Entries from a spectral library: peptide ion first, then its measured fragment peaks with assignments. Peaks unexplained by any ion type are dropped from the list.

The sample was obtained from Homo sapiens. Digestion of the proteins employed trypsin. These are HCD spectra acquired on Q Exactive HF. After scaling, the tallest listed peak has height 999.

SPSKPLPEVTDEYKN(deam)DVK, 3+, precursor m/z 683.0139
129.102 850 y1-18
130.086 165 y1-17
136.075 144 immonium Y
147.113 378 y1
157.097 330 a2
183.149 212 PL-28 internal
185.092 336 b2
211.144 140 PL internal
216.134 249 SK internal
227.102 163 PE internal
246.181 999 y2
272.124 155 b3
313.186 177 PSK internal
400.218 214 b4
476.234 224 y4
610.357 194 b6
719.347 805 y12^2+
824.412 274 y14^2+
836.454 232 b8
901.430 262 b16^2+
1011.462 161 y8
1112.509 241 y9
1437.663 159 y12
Certainty: 0.95